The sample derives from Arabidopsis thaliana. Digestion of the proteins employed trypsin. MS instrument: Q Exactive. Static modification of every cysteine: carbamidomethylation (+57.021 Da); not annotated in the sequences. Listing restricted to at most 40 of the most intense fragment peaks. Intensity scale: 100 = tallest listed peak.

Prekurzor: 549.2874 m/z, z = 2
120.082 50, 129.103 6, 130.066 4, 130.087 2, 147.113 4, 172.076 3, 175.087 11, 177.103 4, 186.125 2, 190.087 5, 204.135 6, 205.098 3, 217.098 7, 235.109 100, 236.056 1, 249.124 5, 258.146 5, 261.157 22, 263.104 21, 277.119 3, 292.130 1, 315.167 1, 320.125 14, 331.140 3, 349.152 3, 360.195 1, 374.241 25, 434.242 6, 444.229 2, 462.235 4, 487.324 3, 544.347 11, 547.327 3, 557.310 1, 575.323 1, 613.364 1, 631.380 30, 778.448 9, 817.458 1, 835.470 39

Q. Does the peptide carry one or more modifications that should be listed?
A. No, nothing to report.

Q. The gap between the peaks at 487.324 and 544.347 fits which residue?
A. Between the peaks lies a gap of 57.023, matching glycine (G), for which the residue mass is 57.021.

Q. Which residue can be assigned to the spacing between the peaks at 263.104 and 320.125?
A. The observed gap, 57.021, agrees with the residue mass of glycine (G), 57.021.

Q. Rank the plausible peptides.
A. DFGFSGILGGK - confident, 99%

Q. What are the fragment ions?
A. y1 (147.113), y2 (204.135), y3 (261.157), y4 (374.241), y5 (487.324), y6 (544.347), y7 (631.380), y8 (778.448), y9 (835.470), b2 (263.104), b3 (320.125), y1-H2O (129.103), y1-NH3 (130.087), y2-H2O (186.125), y7-H2O (613.364), y9-H2O (817.458), a2 (235.109), a3 (292.130), internal FG-CO (177.103), internal FG (205.098), internal SGI (258.146), internal GFSG (349.152), immonium F (120.082)

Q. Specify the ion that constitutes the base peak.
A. Assignment for m/z 235.109: a2, i.e. the first 2 residues (DF), charge 1+, minus CO.

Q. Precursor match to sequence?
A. Calc. m/z 549.2849, error +4.5 ppm.

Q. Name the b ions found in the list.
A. b2 and b3.